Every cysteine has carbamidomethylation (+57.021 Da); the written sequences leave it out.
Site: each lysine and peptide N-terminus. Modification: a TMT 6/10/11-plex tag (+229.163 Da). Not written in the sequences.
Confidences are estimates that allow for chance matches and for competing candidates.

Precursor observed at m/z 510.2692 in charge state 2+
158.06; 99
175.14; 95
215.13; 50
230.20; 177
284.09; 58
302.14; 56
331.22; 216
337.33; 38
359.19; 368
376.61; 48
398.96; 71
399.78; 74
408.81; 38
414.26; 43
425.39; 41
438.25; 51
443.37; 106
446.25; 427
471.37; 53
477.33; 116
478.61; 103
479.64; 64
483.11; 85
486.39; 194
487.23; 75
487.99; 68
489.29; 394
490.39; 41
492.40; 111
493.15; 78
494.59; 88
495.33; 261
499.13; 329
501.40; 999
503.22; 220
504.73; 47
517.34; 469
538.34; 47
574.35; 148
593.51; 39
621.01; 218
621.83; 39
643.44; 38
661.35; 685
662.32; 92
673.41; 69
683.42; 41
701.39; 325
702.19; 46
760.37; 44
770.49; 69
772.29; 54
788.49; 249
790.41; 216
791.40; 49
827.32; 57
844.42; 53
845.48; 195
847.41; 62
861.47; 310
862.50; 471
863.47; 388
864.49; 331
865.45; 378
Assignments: y1 175.14, y5 503.22, y6 574.35, y7 661.35, b1 359.19, b2 446.25, b3 517.34, b5 701.39, b6 788.49, b7 845.48, y1-17 158.06, y2-17 215.13, y3-17 302.14, b5-18 683.42, b6-18 770.49, a1 331.22, a3 489.29, a5 673.41, parent-18^2 501.40, y7 iso1 662.32, b5 iso1 702.19
Call: ESAPSSGR
Assignment confidence: very high, 99%
Modified residues: only the fixed ones
Elemental formula: C38[13C]4H71N12[15N]O16
Theoretical neutral mass: 1018.5246 Da
Precursor mass error: -0.8 ppm
Share of listed intensity explained: 50%
Bonds covered: 6 of 7
Protein: Perilipin-1 (Plin1, Q8CGN5)

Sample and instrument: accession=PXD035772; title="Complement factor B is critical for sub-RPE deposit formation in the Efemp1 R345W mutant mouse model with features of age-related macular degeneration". The sample was taken from Mus musculus. Enzymatic digestion was performed using trypsin. The instrument in this experiment was Orbitrap Fusion Lumos; ions were fragmented by CID. Low-resolution MS/MS; allow 0.5 m/z on fragment masses.